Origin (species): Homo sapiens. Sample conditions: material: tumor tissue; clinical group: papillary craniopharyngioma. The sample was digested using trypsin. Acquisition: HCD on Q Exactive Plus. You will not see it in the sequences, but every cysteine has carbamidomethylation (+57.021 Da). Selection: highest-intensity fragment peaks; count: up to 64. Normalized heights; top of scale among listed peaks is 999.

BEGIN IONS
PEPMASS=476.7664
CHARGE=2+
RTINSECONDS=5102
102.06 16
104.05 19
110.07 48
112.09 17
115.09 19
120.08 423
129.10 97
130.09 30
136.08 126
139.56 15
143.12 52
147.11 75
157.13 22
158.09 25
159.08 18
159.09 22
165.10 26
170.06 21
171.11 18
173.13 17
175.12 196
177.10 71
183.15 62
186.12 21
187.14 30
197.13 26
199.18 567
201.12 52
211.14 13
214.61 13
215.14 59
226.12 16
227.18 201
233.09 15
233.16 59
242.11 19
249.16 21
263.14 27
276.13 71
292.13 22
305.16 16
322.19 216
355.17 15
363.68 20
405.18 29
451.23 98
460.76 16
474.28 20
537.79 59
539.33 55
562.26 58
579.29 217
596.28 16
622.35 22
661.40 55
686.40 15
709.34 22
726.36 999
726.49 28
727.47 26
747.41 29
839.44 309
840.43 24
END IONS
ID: ILFQEFR
Confidence in the match: 0.99
Modified residues: none | Molecular formula: C46H69N11O11 | Calculated mass: 951.5178 Da | Source protein: Myosin-14 (MYH14, Q7Z406) | Species: Homo sapiens | Residues whose order the peaks leave open: none
Interpreted peaks:
102.06,imm(E)
112.09,imm(R-NH3)
120.08,imm(F)
158.09,y1-NH3
175.12,y1
199.18,a2
227.18,b2
276.13,internal FQ
305.16,y2-NH3
322.19,y2
355.17,y5-NH3++
363.68,y5++
405.18,internal FQE
451.23,y3
562.26,y4-NH3
579.29,y4
726.36,y5
839.44,y6